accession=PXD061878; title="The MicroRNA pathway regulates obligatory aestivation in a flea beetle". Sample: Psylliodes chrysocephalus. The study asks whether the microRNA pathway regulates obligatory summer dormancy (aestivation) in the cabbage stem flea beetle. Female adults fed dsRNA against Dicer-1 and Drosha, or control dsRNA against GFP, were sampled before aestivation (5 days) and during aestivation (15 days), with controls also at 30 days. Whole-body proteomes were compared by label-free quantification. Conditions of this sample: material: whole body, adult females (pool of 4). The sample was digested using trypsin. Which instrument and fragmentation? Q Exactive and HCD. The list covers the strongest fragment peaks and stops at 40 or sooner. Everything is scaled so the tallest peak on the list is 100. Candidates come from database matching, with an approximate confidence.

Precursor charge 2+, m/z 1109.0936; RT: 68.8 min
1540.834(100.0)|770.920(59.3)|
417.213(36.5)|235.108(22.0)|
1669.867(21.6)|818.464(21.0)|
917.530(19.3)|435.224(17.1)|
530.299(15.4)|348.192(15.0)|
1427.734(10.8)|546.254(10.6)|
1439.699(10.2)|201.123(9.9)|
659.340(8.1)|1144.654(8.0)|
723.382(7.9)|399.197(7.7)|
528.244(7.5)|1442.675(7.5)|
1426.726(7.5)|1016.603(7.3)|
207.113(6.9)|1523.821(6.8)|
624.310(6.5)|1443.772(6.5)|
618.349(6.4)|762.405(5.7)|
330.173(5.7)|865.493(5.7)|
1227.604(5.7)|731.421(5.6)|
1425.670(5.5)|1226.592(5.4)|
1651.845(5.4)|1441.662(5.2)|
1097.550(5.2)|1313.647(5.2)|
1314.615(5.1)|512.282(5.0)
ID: SFLSIEPGNQQVVSLEQTIK
Certainty: confident, 99%
Elemental formula: C98H161N25O33
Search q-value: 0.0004
Source protein: Mitochondrial fission 1 protein (PSYICH_LOCUS608, A0A9P0CC70)
Residues whose order the peaks leave open: S1-F2, G8-Q10, E16-K20
Fragment matches: 201.123 is int LS, 207.113 is a2, 235.108 is b2, 348.192 is b3, 417.213 is b4-H2O, 435.224 is b4, 530.299 is b5-H2O, 618.349 is y5, 624.310 is int PGNQQV, 659.340 is b6-H2O, 731.421 is y6, 762.405 is y14-NH3++, 770.920 is y14++, 818.464 is y7, 917.530 is y8, 1016.603 is y9, 1144.654 is y10, 1443.772 is y13, 1523.821 is y14-NH3, 1540.834 is y14, 1651.845 is y15-H2O, 1669.867 is y15